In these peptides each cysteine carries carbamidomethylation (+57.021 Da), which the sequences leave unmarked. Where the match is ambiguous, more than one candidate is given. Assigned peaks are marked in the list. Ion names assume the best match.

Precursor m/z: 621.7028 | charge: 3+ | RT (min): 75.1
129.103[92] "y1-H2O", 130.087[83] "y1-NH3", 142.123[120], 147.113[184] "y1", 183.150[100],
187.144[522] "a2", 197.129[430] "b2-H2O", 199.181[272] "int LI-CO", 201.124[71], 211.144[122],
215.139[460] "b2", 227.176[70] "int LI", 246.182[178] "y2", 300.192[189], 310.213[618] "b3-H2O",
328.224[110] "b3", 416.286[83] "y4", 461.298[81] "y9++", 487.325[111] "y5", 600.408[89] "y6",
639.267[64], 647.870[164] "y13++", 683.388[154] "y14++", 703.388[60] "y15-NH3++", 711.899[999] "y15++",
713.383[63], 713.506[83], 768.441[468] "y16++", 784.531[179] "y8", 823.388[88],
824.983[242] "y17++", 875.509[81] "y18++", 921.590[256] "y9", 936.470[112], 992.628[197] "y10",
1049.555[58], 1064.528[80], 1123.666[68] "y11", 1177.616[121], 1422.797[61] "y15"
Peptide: ITLIGAGNMAHAIIAGLVK - 0.99
Calculated monoisotopic mass: 1862.0812 Da
Error: +2.9 ppm
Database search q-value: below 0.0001
Taxon: Photorhabdus laumondii
Order taken from the database: G7-N8, A12-I13, G16-L17

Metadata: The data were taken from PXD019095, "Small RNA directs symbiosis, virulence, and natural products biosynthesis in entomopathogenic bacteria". Sample source (organism): Photorhabdus laumondii. The protease used was trypsin. Acquired on Q Exactive.